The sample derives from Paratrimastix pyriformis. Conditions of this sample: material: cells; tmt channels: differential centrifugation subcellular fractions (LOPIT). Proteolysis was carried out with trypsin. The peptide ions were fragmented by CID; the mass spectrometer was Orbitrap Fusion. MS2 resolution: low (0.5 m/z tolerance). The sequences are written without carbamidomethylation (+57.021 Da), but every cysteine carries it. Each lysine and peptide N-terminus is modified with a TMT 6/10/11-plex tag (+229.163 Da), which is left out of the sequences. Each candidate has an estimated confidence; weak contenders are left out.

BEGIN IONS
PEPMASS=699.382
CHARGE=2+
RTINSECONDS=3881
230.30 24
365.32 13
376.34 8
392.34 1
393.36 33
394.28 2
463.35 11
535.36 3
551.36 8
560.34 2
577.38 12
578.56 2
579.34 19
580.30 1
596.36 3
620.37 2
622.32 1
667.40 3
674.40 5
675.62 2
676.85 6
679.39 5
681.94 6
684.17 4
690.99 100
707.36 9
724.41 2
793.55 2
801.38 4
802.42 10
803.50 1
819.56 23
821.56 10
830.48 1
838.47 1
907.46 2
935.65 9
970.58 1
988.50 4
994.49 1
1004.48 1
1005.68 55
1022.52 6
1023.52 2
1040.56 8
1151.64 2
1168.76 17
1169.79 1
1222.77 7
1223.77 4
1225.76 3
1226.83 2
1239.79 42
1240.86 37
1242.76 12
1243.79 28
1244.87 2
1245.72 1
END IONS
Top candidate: YWQNNSK (very high, 99%)
Modified residues: only the fixed ones
Chemical formula: C58[13C]8H98N14[15N]2O17
Backbone bonds with an ion: 6 of 6
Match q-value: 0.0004
Protein's organism: Paratrimastix pyriformis
Stretches of unproven order: none
Peak annotations: 365.32 [a1]; 376.34 [y1]; 393.36 [b1]; 394.28 [b1 isotope]; 463.35 [y2]; 551.36 [a2]; 577.38 [y3]; 578.56 [y3 isotope]; 579.34 [b2]; 580.30 [b2 isotope]; 674.40 [y4-NH3]; 679.39 [a3]; 707.36 [b3]; 801.38 [y5-H2O]; 802.42 [y5-NH3]; 819.56 [y5]; 821.56 [b4]; 935.65 [b5]; 988.50 [y6-NH3]; 1005.68 [y6]; 1022.52 [b6]; 1023.52 [b6 isotope]